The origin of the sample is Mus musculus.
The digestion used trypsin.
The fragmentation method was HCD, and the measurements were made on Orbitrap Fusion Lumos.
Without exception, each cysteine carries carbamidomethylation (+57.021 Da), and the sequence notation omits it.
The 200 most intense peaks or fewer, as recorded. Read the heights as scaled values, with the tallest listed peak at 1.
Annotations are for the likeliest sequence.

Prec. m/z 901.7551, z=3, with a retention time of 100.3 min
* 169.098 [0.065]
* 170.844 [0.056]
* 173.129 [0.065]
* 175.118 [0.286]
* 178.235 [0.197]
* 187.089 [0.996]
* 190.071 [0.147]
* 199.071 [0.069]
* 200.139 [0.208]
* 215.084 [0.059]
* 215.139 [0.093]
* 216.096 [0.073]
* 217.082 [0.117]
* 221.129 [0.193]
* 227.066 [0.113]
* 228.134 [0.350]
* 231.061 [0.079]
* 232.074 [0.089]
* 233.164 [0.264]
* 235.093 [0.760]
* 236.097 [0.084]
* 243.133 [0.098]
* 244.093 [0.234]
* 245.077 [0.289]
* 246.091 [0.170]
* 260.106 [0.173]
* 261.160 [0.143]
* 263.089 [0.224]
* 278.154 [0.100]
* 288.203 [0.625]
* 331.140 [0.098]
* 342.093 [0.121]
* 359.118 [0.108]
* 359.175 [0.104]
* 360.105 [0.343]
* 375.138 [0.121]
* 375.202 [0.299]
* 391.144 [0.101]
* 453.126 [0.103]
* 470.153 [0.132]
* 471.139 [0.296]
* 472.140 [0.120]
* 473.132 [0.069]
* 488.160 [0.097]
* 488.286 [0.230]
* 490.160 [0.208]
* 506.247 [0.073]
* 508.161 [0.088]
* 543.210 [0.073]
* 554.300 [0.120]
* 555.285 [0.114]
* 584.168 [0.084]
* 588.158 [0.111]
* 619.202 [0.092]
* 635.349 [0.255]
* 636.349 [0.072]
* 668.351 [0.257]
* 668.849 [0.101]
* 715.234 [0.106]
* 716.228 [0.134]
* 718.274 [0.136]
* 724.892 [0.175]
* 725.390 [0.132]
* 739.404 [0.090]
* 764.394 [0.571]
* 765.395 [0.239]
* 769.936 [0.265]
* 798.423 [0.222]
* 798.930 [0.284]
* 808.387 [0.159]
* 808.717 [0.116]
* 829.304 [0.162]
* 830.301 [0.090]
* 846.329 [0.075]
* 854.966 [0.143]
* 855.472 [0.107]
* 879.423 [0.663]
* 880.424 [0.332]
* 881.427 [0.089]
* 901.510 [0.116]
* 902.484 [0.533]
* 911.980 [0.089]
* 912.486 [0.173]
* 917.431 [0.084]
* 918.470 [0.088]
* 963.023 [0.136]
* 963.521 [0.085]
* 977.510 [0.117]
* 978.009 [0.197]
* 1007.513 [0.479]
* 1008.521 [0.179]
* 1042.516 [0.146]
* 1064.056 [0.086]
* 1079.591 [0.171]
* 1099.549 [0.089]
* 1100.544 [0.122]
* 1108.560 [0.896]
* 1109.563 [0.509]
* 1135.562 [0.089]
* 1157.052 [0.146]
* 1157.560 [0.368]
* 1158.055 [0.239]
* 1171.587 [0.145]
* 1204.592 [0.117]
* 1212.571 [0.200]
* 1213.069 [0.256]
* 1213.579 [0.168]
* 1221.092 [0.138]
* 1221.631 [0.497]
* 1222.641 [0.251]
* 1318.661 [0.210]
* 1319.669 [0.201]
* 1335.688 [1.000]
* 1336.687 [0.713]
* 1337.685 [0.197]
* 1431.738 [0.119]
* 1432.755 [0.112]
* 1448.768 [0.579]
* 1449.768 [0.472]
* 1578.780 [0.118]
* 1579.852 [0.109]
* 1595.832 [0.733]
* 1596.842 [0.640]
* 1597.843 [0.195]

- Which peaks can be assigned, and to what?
  175.118 = y1, 288.203 = y2, 488.286 = y4, 635.349 = y5, 764.394 = y6, 879.423 = y7, 1007.513 = y8, 1108.560 = y9, 1221.631 = y10, 1335.688 = y11, 668.351 = y11 2+, 1448.768 = y12, 724.892 = y12 2+, 1595.832 = y13, 798.423 = y13 2+, 854.966 = y14 2+, 911.980 = y15 2+, 977.510 = y16 2+, 1099.549 = y18 2+, 1157.052 = y19 2+, 1221.092 = y20 2+, 263.089 = b2, 391.144 = b3, 1318.661 = y11-NH3, 1431.738 = y12-NH3, 1212.571 = y20-NH3 2+, 245.077 = b2-H2O, 488.160 = b4-H2O, 235.093 = a2, 200.139 = internal-NI-CO, 215.139 = internal-LT, 216.096 = internal-QD-CO, 228.134 = internal-NI, 231.061 = internal-DD, 233.164 = internal-IF-CO, 243.133 = internal-EL, 244.093 = internal-QD, 246.091 = internal-MN, 260.106 = internal-MQ, 261.160 = internal-IF, 342.093 = internal-DDE-H2O, 359.118 = internal-QDD, 359.175 = internal-MNI, 360.105 = internal-DDE, 375.202 = internal-NIF, 490.160 = internal-MQDD, 236.097 = a2 isotope, 636.349 = y5 isotope, 668.849 = y11 2+ isotope, 725.390 = y12 2+ isotope, 765.395 = y6 isotope, 798.930 = y13 2+ isotope, 855.472 = y14 2+ isotope, 880.424 = y7 isotope, 881.427 = y7 2nd isotope, 912.486 = y15 2+ isotope, 978.009 = y16 2+ isotope, 1008.521 = y8 isotope, 1109.563 = y9 isotope, 1157.560 = y19 2+ isotope, 1158.055 = y19 2+ 2nd isotope, 1213.069 = y20-NH3 2+ isotope, 1213.579 = y20-NH3 2+ 2nd isotope, 1222.641 = y10 isotope, 1319.669 = y11-NH3 isotope, 1336.687 = y11 isotope, 1337.685 = y11 2nd isotope, 1449.768 = y12 isotope, 1596.842 = y13 isotope, 1597.843 = y13 2nd isotope

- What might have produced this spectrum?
  MMQDDEMNIFINLTKDEFAELR, confident

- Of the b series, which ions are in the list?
  b2 and b3.

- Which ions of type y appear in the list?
  y1, y2, y4, y5, y6, y7, y8, y9, y10, y11, y12, y13, y14, y15, y16, y18, y19 and y20.

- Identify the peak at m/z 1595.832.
  Peak m/z 1595.832 -> y13: the last 13 residues (FINLTKDEFAELR), charge 1+.